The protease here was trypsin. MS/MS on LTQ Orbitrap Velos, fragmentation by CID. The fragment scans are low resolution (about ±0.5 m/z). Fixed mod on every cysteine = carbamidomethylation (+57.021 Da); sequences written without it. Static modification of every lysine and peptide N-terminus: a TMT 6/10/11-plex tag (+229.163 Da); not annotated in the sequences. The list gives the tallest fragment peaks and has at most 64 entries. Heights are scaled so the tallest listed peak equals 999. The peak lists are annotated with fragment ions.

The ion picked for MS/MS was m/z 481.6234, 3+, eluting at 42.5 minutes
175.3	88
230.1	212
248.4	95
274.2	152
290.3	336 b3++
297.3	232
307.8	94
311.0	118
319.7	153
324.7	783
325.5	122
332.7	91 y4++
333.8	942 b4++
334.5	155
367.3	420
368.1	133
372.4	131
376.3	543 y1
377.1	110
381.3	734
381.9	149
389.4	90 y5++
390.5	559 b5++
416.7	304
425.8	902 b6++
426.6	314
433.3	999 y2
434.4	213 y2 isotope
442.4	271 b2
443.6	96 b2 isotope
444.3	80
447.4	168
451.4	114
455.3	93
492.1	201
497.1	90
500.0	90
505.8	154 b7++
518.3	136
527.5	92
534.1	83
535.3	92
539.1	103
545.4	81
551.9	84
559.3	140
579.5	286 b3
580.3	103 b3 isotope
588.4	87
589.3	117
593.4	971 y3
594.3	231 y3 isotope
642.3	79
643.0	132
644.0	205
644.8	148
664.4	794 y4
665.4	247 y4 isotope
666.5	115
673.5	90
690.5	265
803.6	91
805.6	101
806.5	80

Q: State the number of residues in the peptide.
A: It contains 9 residues.

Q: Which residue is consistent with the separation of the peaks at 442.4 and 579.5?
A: Measured gap 137.1 versus residue mass 137.1: a match to histidine (H).

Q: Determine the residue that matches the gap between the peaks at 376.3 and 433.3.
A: The residue matching the gap of 57.0 is glycine (G), residue mass 57.0.

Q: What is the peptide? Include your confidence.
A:
1. VLHSLACGK: 99%

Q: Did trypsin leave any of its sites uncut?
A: No site was missed.

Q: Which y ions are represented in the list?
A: y1, y2, y3, y4 and y5.

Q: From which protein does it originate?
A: Cullin family profile domain-containing protein (PCAL00307_LOCUS5017, A0A7S3ZPK6), residues 657 to 665; it is shared, with other genes numbering 8.